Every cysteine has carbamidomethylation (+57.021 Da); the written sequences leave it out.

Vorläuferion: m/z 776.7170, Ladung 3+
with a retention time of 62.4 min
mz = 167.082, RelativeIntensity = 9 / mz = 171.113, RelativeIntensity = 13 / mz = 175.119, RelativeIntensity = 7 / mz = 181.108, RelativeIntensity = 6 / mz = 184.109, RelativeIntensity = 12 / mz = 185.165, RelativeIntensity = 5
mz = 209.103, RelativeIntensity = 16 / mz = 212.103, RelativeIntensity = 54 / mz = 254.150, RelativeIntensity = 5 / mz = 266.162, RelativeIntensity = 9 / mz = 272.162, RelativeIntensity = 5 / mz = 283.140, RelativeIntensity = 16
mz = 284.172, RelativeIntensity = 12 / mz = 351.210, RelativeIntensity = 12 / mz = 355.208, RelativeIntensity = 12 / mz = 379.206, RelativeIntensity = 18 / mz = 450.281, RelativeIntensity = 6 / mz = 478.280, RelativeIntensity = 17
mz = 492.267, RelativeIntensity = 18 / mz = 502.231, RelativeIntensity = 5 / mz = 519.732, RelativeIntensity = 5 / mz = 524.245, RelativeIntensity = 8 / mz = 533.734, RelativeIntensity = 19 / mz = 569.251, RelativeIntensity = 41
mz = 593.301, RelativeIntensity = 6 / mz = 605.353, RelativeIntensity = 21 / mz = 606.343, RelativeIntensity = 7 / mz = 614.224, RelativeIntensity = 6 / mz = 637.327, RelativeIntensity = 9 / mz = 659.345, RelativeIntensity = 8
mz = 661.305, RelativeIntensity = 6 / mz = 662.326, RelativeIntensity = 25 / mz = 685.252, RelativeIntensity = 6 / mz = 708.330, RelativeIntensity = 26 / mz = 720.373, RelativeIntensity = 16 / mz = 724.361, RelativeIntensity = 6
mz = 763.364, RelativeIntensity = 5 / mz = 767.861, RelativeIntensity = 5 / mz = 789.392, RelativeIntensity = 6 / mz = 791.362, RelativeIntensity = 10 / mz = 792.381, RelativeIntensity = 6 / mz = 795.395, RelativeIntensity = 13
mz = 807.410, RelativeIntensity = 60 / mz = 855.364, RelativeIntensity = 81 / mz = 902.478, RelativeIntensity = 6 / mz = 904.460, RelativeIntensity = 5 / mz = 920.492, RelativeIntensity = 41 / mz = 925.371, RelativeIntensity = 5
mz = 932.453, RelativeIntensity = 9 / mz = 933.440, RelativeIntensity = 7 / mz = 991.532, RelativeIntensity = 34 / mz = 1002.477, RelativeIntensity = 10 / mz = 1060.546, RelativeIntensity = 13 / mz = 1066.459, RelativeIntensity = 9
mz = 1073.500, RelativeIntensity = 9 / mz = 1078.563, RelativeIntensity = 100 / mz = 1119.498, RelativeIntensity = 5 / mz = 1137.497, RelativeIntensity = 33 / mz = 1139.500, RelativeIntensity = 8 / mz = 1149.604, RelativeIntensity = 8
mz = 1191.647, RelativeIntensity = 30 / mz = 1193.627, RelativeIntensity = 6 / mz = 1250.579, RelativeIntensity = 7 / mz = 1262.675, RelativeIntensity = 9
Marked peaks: 284.172 y2 +HK, 355.208 y3 +A, 492.267 y4 +H, 605.353 y5 +L, 720.373 y6 +D, 807.410 y7 +S, 920.492 y8 +L, 991.532 y9 +A, 1078.563 y10 +S, 1191.647 y11 +L, 1262.675 y12 +A, 171.113 b2 +AV, 379.206 b4 +AH, 478.280 b5 +V, 593.301 b6 +D, 708.330 b7 +D, 855.364 b8 +M(ox), 1066.459 b10 +PN, 533.734 b10 2+, 1137.497 b11 +A, 569.251 b11 2+, 1250.579 b12 +L, 266.162 y2-H2O, 789.392 y7-H2O, 902.478 y8-H2O, 1060.546 y10-H2O, 791.362 b8-CH4SO, 1073.500 b11-CH4SO, 1119.498 b11-H2O, 450.281 a5, 181.108 internal AH-CO, 184.109 internal PN-CO, 209.103 internal AH, 212.103 internal PN, 254.150 internal ALS-H2O, 272.162 internal ALS, 283.140 internal PNA
Proposed peptides:
1. AVAHVDDM(ox)PNALSALSDLHAHK: 0.99
Precursor error: -1.6 ppm | Intensity explained: 79% | Bond coverage: 17 of 21 | From protein: Hemoglobin subunit alpha (HBA1, P69905) | Protein's organism: Homo sapiens | Neutral mass: 2327.129 Da

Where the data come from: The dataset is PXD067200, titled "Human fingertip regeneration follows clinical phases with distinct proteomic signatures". The biological material was derived from Homo sapiens. The sample: material: wound fluid; clinical group: fingertip amputation wound; treatment: silicone finger cap. enzyme=trypsin. The mass spectrometer was Q Exactive HF.